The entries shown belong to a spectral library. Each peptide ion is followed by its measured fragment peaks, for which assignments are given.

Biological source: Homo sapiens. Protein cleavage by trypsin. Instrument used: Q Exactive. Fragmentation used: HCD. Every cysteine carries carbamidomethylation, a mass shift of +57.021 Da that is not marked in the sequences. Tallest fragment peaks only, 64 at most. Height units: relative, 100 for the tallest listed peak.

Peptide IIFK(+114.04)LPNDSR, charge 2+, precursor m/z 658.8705
1090.567 [35.8] <y_8>
943.499 [20.5] <y_7>
881.451 [5.1]
780.401 [5.2]
729.473 [3.1] <b_5>
701.360 [57.6] <y_6>
640.293 [7.6]
633.334 [6.3]
630.309 [8.7]
616.383 [5.9] <b_4>
612.299 [4.1]
588.275 [100.0] <y_5>
571.248 [6.0] <y_5-17>
545.788 [13.0] <y_8(2+)>
541.224 [4.9]
540.279 [9.5]
504.293 [5.3]
503.299 [24.6] <internal-IFK(+114.04)>
483.240 [3.5]
472.254 [5.0] <y_7(2+)>
454.229 [4.3]
441.208 [4.2]
390.215 [15.6] <internal-FK(+114.04)>
384.225 [8.5]
373.169 [8.1]
372.167 [4.4]
366.214 [3.8]
356.230 [14.3] <internal-K(+114.04)L>
355.160 [6.2]
354.157 [4.3]
336.146 [3.4]
328.235 [3.7] <internal-K(+114.04)L-28>
325.151 [7.9]
324.146 [5.8]
311.208 [4.5]
285.135 [35.2]
276.171 [3.4]
271.141 [18.1]
262.151 [71.7] <y_2>
258.110 [3.3]
257.140 [18.9]
253.130 [3.7]
243.146 [4.7]
235.108 [6.2]
233.165 [5.9]
227.176 [35.2] <b_2>
218.453 [3.5]
212.119 [4.3]
207.113 [8.2]
199.181 [63.5] <a_2>
195.088 [4.1]
186.088 [6.8]
175.119 [17.1] <y_1>
173.129 [3.3]
147.077 [5.0]
141.103 [3.4]
136.076 [16.4]
130.087 [4.0]
130.051 [3.4]
129.103 [7.9]
120.081 [28.7] <Imm-F>
110.072 [57.8]
102.056 [4.4]
101.072 [3.3]
Conf.: high

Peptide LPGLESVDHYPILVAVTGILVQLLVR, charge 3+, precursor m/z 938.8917
1434.766 [7.7] <b_13>
1381.901 [5.6]
1321.687 [13.7] <b_12>
1281.832 [15.6] <y_12>
1210.788 [21.2] <y_11>
1208.597 [8.7] <b_11>
1111.723 [50.6] <y_10>
1111.546 [22.1] <b_10>
1049.567 [6.8]
1010.675 [63.6] <y_9>
998.459 [8.1]
953.655 [21.0] <y_8>
948.479 [6.7] <b_9>
840.569 [46.6] <y_7>
811.424 [5.3] <b_8>
802.940 [20.7] <b_15(2+)>
767.423 [26.8] <b_14(2+)>
753.419 [10.4]
746.399 [24.5]
727.485 [47.0] <y_6>
717.888 [45.3] <b_13(2+)>
710.879 [25.9]
703.892 [17.3]
697.371 [5.6]
696.865 [5.6]
661.345 [100.0] <b_12(2+)>
647.347 [21.5]
639.872 [6.3]
639.379 [7.0]
628.416 [25.8] <y_5>
604.803 [61.7] <b_11(2+)>
590.805 [12.1]
556.277 [21.7] <b_10(2+)>
548.261 [9.9]
542.279 [6.5]
510.294 [5.3] <b_5>
500.358 [10.3] <y_4>
499.733 [6.9]
474.744 [11.1] <b_9(2+)>
397.210 [8.3] <internal-PGLE>
387.273 [11.2] <y_3>
324.229 [14.0] <internal-PIL>
284.198 [12.1] <internal-LVA>
274.188 [28.0] <y_2>
272.161 [10.9] <internal-AVT>
268.166 [13.0] <b_3>
227.176 [7.9] <internal-IL>
213.160 [10.8] <internal-LV>
211.144 [18.3] <b_2>
201.124 [10.1] <internal-VT>
199.181 [8.2] <internal-IL-28>
187.144 [5.6]
185.165 [7.0] <internal-LV-28>
183.150 [19.6] <a_2>
175.119 [31.8] <y_1>
171.113 [10.5] <internal-GL>
157.134 [7.0]
155.082 [6.3] <internal-PG>
147.113 [7.3]
143.118 [12.4] <internal-GL-28>
136.076 [24.4] <Imm-Y>
129.103 [18.3]
120.081 [21.0]
110.072 [15.6] <Imm-H>
Conf.: high